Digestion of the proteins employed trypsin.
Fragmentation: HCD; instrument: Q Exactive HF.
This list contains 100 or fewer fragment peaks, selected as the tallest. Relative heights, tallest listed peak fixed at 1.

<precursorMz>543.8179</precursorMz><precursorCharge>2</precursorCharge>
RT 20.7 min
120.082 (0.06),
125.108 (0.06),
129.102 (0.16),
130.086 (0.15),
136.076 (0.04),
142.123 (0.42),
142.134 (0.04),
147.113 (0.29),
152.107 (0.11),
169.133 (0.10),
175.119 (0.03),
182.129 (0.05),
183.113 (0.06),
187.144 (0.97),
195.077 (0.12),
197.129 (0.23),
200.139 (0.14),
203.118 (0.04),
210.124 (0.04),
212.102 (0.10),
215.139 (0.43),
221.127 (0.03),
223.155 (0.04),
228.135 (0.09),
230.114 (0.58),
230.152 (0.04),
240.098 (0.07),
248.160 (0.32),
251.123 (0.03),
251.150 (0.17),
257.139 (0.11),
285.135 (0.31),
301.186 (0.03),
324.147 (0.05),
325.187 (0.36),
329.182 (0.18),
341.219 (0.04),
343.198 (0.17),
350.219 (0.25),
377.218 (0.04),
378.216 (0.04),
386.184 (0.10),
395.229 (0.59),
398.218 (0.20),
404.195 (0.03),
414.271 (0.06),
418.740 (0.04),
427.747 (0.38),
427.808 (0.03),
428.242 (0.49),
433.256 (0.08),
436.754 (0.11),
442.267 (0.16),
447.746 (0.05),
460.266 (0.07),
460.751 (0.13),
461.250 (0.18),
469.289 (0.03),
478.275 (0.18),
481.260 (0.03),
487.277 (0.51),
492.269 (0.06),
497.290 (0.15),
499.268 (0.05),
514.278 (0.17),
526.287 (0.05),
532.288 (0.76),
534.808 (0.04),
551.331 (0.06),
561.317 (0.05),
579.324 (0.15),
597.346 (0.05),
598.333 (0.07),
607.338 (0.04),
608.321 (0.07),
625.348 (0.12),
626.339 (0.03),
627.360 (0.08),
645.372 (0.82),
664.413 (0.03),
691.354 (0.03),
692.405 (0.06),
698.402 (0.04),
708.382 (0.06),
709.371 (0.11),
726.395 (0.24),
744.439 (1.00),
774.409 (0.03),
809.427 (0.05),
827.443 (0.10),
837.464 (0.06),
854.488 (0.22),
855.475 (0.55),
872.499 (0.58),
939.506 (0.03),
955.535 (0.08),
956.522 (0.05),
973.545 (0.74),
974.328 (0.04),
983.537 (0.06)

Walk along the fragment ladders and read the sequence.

Precursor m/z 543.8179, charge 2+, neutral mass 1085.621 Da.

Here is the y series, read from the C-terminus and starting from water plus a proton (19.018):
y1 147.113: +128.095 = K
y2 248.160: +101.047 = T
y3 395.229: +147.069 = F
y4 532.288: +137.059 = H
y5 645.372: +113.084 = L/I
y6 744.439: +99.067 = V
y7 872.499: +128.060 = Q
y8 973.545: +101.046 = T
Gap between the last y ion and the whole peptide (MH+): 113.08 = L/I

Here is the b series, read from the N-terminus and starting from a proton (1.007):
b2 215.139: +214.132 = perhaps L/I + T (order unknown)
b3 343.198: +128.059 = Q
b4 442.267: +99.069 = V
b6 692.405: +250.138 = perhaps H + L/I (order unknown)
Step from the final b ion to the whole peptide (MH+ - H2O): 376.21 = an unassigned stretch

Sequence matched: ITQVLHFTK (theoretical mass 1085.623 Da). The steps do not tell L from I, so the letters chosen there are not shown by the ladders.

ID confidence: 99%
Identified fragments:
| m/z | ion |
|---|---|
| 120.082 | imm. F |
| 129.102 | y1-18 |
| 130.086 | y1-17 |
| 147.113 | y1 |
| 187.144 | a2 |
| 197.129 | b2-18 |
| 200.139 | QV-28 internal |
| 212.102 | TQ-18 internal |
| 215.139 | b2 |
| 223.155 | LH-28 internal |
| 228.135 | QV internal |
| 230.114 | TQ internal |
| 230.152 | y2-18 |
| 248.160 | y2 |
| 251.150 | LH internal |
| 257.139 | HF-28 internal |
| 285.135 | HF internal |
| 325.187 | b3-18 |
| 329.182 | TQV internal |
| 341.219 | QVL internal |
| 343.198 | b3 |
| 350.219 | VLH internal |
| 377.218 | y3-18 |
| 386.184 | HFT internal |
| 395.229 | y3 |
| 398.218 | LHF internal |
| 414.271 | a4 |
| 427.747 | y7-18^2+ |
| 428.242 | y7-17^2+ |
| 436.754 | y7^2+ |
| 442.267 | b4 |
| 478.275 | y8-18^2+ |
| 487.277 | y8^2+ |
| 497.290 | VLHF internal |
| 499.268 | LHFT internal |
| 514.278 | y4-18 |
| 532.288 | y4 |
| 534.808 | parent-18^2+ |
| 627.360 | y5-18 |
| 645.372 | y5 |
| 664.413 | a6 |
| 692.405 | b6 |
| 744.439 | y6 |
| 854.488 | y7-18 |
| 855.475 | y7-17 |
| 872.499 | y7 |
| 955.535 | y8-18 |
| 956.522 | y8-17 |
| 973.545 | y8 |